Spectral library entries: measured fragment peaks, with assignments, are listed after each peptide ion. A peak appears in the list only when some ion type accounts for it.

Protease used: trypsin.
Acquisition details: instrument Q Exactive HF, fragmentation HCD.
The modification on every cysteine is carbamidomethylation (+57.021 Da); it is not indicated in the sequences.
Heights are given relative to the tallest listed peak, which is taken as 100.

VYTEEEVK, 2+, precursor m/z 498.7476
102.055 5 Imm-E
129.103 16 y1-H2O
130.086 11 y1-NH3
136.076 100 Imm-Y
147.113 22 y1
235.144 53 a2
246.181 13 y2
263.138 9 b2
317.158 7 y5++
357.210 5 y3-H2O
360.140 7 int(TEE)
440.207 6 y7-H2O++
489.183 11 int(TEEE)
504.266 7 y4
633.310 16 y5
734.355 39 y6
897.418 12 y7
Confidence in the match: 0.99

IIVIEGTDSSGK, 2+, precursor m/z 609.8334
129.102 15 y1-H2O
199.181 100 a2
204.135 10 y2
227.175 97 b2
326.243 26 b3
378.196 20 y4
493.221 10 y5
651.292 30 y7
780.337 42 y8
893.417 41 y9
992.487 48 y10
Confidence in the match: 0.99

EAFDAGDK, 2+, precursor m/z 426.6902
102.055 10 a1
120.081 100 Imm-F
129.102 14 y1-H2O
130.086 8 y1-NH3
147.113 17 y1
159.077 4 int(DA-CO)
173.092 17 a2
183.076 10 b2-H2O
187.071 5 int(DA)
201.086 4 b2
235.107 5 int(FD-CO)
244.092 3 int(DAG)
244.130 2 y2-H2O
245.113 1 y2-NH3
262.140 7 y2
263.103 11 int(FD)
319.161 19 y3
326.650 2 y6++
330.144 2 b3-H2O
334.138 3 int(AFD)
359.118 2 int(DAGD)
372.189 1 y4-H2O
390.198 27 y4
445.168 1 b4-H2O
487.216 3 y5-H2O
505.225 28 y5
634.281 2 y6-H2O
652.292 12 y6
723.326 2 y7
Confidence in the match: 0.99